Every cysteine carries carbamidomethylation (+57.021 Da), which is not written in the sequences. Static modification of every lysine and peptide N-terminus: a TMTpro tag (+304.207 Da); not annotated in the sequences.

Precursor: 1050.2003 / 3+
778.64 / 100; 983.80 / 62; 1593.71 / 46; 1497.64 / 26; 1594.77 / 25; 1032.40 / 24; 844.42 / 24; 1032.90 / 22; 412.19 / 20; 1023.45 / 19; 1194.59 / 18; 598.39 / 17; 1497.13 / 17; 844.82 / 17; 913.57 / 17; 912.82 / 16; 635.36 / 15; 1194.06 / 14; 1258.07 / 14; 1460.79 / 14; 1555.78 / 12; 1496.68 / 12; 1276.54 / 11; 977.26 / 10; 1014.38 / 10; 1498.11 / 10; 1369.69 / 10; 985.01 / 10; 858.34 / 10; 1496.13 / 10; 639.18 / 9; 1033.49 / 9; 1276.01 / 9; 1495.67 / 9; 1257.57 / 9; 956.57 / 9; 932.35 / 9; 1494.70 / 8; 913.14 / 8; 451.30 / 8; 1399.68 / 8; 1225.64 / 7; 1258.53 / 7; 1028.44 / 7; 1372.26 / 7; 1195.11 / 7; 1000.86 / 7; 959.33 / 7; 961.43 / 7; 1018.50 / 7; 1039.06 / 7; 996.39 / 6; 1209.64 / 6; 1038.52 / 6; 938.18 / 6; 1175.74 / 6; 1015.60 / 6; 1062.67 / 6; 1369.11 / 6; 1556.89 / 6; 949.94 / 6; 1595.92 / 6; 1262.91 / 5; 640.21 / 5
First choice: TTQPSINESESDPFEVVRDDFK (90%)
Modifications: only the fixed ones
Formula: C125[13C]14H216N30[15N]4O48
Monoisotopic mass: 3147.5857 Da
Precursor error: -2.1 ppm
Intensity explained: 42%
Bond coverage: 8 of 21
Protein match: Nucleolar protein 8 (NOL8, Q76FK4)
Precursor neutral mass: 3147.579 Da
Order taken from the database: T2-Q3, P4-I6, N7-E8, S9-D12, P13-E15, V16-D20
Fragment matches:
y1	451.30
y2	598.39
y10	1555.78
y10^2+	778.64
y19^2+	1258.07
y21^2+	1372.26
b3	635.36
b6	932.35
b8	1175.74
b12	1593.71
b15^2+	983.80
b20^2+	1276.54
b7-18	1028.44
b11-18	1460.79
a7	1018.50
y10 M+1	1556.89
b12 M+1	1594.77

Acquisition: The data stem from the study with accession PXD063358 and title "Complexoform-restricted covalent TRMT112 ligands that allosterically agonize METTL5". Sample origin: Homo sapiens. Experimental condition: strain: Ramos; material: cells; extract: streptavidin enrichment of probe-labelled proteins (protein-directed ABPP); method: TMT multiplex, MS3, Orbitrap; multiplexed conditions: DMSO or competitors FWG-1A, FWG-1B, FWG-2A, FWG-2B (50 µM, 3 h) followed by alkyne probes FWG-3A, FWG-3B, FWG-4A, FWG-4B (10 µM, 1 h); fraction: 05. Digested with trypsin. Fragmentation type: CID. The fragment scans are low resolution (about ±0.5 m/z).